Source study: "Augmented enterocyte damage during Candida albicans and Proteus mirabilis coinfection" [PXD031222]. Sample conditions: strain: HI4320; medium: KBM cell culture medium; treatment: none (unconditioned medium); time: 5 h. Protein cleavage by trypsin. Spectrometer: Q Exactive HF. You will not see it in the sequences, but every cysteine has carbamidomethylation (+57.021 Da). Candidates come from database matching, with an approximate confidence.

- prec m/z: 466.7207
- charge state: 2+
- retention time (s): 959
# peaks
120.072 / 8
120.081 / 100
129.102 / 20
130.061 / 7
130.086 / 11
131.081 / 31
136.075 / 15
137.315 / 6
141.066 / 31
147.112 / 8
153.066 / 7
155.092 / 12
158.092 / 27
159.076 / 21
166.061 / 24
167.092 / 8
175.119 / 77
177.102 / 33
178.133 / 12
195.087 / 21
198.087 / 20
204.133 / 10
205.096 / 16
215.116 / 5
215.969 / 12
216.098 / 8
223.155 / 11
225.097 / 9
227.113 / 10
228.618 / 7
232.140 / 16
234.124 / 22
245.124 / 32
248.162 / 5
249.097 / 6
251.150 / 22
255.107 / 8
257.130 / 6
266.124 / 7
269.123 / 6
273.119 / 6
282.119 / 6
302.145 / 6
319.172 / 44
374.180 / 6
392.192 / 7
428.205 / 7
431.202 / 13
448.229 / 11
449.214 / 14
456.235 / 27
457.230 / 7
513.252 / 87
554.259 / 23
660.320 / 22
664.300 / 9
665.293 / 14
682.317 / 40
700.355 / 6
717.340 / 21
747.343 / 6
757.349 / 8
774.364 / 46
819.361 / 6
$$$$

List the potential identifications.
GTGGFGHSGR [0.99]

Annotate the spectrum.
{"120.081": "Imm-F", "131.081": "a2", "141.066": "b2-H2O", "158.092": "y1-NH3", "159.076": "b2", "167.092": "int. GH-CO", "175.119": "y1", "177.102": "int. GF-CO", "195.087": "int. GH", "198.087": "b3-H2O", "205.096": "int. GF", "215.116": "y2-NH3", "216.098": "b3", "225.097": "int. HS", "232.140": "y2", "245.124": "a4", "255.107": "b4-H2O", "257.130": "y5++", "273.119": "b4", "282.119": "int. GHS", "302.145": "y3-NH3", "319.172": "y3", "456.235": "y4", "513.252": "y5", "660.320": "y6", "717.340": "y7", "774.364": "y8"}

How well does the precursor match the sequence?
The theoretical m/z is 466.7203, which gives an error of +0.9 ppm.